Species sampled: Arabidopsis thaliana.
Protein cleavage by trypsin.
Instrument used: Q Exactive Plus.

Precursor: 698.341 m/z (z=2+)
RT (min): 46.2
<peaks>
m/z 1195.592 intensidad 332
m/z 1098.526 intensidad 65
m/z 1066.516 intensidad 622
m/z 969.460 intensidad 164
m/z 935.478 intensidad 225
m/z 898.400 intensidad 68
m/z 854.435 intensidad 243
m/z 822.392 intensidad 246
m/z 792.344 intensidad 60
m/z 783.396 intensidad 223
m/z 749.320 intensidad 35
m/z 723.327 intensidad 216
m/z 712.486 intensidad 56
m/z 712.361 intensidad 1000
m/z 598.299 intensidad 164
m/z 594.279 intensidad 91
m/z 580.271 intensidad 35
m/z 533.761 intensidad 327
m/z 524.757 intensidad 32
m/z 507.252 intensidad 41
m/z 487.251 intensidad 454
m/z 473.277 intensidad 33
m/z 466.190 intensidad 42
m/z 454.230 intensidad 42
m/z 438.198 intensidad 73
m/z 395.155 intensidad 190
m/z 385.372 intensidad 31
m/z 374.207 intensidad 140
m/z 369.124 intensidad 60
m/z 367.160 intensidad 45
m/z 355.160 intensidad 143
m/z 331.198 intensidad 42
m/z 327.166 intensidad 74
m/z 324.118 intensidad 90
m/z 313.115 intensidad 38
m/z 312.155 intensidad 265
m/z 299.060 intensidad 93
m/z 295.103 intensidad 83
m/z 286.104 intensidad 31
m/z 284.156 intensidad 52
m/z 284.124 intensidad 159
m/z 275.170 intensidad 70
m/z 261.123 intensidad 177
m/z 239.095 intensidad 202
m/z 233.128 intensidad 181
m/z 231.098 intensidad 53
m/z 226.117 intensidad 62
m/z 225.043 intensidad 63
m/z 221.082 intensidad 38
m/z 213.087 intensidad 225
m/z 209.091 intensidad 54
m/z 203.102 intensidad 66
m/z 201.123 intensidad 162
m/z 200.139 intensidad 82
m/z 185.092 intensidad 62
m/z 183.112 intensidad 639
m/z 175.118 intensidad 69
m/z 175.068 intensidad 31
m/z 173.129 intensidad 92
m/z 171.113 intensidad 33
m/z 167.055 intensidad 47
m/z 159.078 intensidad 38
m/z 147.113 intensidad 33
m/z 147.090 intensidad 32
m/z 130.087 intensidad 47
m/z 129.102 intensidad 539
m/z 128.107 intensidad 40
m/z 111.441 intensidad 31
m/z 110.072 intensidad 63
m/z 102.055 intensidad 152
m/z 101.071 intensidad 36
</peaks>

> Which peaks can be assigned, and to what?
101.071 imm. Q, 102.055 imm. E, 129.102 y1-H2O, 130.087 y1-NH3, 147.113 y1, 173.129 a2, 183.112 b2-H2O, 185.092 internal PD-CO, 200.139 y2-H2O, 201.123 b2, 203.102 internal TE-CO, 213.087 internal PD, 226.117 internal PQ, 231.098 internal TE, 275.170 y3, 284.124 internal PDA, 312.155 b3-H2O, 355.160 internal PDAA, 438.198 internal PQPD, 487.251 y5, 524.757 y11-H2O^2, 533.761 y11^2, 580.271 internal PDAAPQ, 712.361 y7, 783.396 y8, 854.435 y9, 969.460 y10, 1066.516 y11

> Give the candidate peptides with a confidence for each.
VTEPDAAPQPDGAK
Confidence: 99%

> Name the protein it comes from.
(thale cress) hypothetical protein (AT9943_LOCUS5034, A0A7G2E565), residues 178 to 191; number of other genes with the same peptide: 3.

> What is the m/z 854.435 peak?
For m/z 854.435, the assignment is y9: the last 9 residues (AAPQPDGAK), charge 1+.

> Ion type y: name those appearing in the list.
y1, y3, y5, y7, y8, y9, y10 and y11.

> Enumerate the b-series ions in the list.
b2.